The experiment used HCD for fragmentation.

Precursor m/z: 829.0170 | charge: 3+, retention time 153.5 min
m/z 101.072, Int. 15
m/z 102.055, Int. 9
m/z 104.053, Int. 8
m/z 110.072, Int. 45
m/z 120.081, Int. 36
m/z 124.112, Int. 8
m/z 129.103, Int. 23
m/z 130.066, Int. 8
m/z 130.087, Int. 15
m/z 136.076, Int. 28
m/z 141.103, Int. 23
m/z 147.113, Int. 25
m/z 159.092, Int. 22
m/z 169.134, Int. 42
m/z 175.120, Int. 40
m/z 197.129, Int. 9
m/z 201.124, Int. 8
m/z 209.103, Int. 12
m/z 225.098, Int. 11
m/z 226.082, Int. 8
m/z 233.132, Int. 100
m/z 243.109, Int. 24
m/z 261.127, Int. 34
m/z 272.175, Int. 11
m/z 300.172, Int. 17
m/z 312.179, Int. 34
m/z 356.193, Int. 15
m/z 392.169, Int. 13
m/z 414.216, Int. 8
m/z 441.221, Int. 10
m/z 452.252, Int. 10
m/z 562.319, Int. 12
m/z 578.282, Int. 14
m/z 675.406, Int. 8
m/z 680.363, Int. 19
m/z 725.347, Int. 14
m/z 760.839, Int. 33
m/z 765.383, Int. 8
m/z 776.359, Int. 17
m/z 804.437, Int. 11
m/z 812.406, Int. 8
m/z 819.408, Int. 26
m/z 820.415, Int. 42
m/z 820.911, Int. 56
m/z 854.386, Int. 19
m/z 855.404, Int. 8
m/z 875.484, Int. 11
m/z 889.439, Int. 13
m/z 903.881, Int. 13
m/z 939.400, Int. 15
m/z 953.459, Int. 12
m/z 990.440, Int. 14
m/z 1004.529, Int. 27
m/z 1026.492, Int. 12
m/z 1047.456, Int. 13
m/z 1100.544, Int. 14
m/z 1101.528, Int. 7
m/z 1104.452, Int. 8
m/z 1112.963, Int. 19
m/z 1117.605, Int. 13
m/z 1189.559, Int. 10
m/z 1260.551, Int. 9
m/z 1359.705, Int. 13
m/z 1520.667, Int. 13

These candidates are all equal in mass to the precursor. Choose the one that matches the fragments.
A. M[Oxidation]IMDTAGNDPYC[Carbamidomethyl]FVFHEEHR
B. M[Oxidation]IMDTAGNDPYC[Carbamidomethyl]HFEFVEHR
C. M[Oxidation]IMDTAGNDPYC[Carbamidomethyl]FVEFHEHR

Best fit: C

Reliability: 99%
Ions assigned: y1 175.120, y2 312.179, y3 441.221, y4 578.282, y5 725.347, y6 854.386, y7 953.459, y8 1100.544, y9 1260.551, y11 1520.667, y11(2+) 760.839, y14(2+) 903.881, y15(2+) 939.400, y17(2+) 1047.456, y18(2+) 1112.963, b2 261.127, b3 392.169, y18-17(2+) 1104.452, b2-64 197.129, a2 233.132, internal AGN 243.109, immonium E 102.055, immonium M 104.053, immonium H 110.072, immonium F 120.081, immonium Y 136.076